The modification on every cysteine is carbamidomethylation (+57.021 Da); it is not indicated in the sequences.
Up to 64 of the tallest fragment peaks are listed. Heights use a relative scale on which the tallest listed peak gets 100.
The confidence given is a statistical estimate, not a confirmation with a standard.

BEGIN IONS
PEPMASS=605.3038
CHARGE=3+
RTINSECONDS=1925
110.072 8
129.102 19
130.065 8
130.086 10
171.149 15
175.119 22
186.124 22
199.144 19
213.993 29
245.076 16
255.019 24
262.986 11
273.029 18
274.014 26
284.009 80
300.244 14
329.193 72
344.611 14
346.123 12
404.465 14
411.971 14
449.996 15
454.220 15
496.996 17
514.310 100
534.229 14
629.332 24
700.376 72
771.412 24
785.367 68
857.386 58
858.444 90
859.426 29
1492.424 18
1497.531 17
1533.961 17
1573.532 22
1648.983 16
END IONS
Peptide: ERWEQQVSAADGKPGR (confidence 99%)
Modifications: none
Molecular formula: C76H120N26O26
Theoretical neutral mass: 1812.8867 Da
Precursor error: +1.6 ppm
Protein match: BCL-6 corepressor (BCOR, Q6W2J9)
Position in protein: 1216-1231
Species: Homo sapiens
Residues the ladder does not order: E1-Q6, G12-K13, P14-G15
Peak annotations:
y1 175.12
int(GK) 186.12
y3 329.19
b3-H2O 454.22
y5 514.31
y6 629.33
y7 700.38
y8 771.41
b6 857.39
y9 858.44

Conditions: The sample under study is from Homo sapiens. Protease: trypsin. MS2 fragmentation method: HCD.